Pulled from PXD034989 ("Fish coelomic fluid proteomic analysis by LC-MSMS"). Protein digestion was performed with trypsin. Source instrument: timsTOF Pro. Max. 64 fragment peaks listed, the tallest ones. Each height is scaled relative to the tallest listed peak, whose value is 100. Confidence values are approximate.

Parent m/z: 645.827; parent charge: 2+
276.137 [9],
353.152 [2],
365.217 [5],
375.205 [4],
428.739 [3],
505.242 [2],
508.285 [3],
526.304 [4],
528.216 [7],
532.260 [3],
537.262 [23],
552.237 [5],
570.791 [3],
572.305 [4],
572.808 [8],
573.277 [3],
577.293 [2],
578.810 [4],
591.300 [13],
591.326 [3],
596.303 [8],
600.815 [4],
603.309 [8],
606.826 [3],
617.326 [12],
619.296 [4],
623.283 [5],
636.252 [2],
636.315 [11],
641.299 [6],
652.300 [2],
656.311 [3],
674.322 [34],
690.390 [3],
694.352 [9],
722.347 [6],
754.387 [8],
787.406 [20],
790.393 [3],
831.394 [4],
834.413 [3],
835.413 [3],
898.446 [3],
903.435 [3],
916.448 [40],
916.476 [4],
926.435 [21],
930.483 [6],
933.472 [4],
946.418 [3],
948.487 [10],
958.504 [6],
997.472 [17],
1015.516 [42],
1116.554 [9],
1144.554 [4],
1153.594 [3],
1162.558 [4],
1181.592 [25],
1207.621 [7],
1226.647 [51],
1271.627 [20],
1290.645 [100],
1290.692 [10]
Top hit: M[+15.9949]KVELHGDAFK - 99%
Theoretical neutral mass: 1289.6438 Da | Backbone bonds with an ion: 8 of 10 | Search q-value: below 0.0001
Annotated peaks:
ion	m/z
b2	276.137
y3	365.217
b3	375.205
y5	537.262
y10²⁺	572.305
b5	617.326
y6-H2O	656.311
y6	674.322
b6-CH4SO	690.390
b6	754.387
y7	787.406
y8-H2O	898.446
y8	916.448
b8	926.435
b9-CH4SO	933.472
b9	997.472
y9	1015.516
prec	1290.645